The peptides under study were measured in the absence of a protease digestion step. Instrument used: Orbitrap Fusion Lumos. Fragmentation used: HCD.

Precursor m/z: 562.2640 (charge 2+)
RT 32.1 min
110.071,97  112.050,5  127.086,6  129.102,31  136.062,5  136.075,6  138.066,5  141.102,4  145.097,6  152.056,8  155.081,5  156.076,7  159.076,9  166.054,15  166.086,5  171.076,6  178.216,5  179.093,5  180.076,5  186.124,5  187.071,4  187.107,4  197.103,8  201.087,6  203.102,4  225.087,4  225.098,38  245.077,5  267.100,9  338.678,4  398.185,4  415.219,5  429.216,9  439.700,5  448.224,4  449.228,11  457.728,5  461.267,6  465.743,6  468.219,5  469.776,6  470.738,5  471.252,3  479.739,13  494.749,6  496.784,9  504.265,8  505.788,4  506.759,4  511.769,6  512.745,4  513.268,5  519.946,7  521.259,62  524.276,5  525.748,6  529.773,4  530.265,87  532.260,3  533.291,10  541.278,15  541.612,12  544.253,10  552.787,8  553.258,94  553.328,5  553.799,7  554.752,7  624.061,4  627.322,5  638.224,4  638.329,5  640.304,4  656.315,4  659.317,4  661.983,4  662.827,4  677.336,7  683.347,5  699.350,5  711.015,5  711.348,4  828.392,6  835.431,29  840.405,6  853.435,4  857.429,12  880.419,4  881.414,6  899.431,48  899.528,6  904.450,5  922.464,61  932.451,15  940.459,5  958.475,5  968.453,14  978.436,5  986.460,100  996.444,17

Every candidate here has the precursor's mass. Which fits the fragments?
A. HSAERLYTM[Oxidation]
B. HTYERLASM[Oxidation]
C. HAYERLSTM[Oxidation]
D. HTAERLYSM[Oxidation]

A fits best. Ion types: b and y; matched: 11 for A, 4 for B, 7 for C and 4 for D.

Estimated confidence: 99%
Assignments: immonium H 110.071, immonium Y 136.075, int. SA 159.076, y1 166.054, a2 197.103, int. AE 201.087, y2-64 203.102, b2 225.098, y2 267.100, b6-18^2 338.678, b7^2 429.216, b8-18^2 470.738, b8^2 479.739, p-64^2 530.265, p-18^2 553.258, b6-17 677.336, y5 699.350, y6 828.392, y7-64 835.431, b7-17 840.405, b7 857.429, y7-18 881.414, y7 899.431, y8-64 922.464, b8-18 940.459, b8 958.475, y8-18 968.453, y8 986.460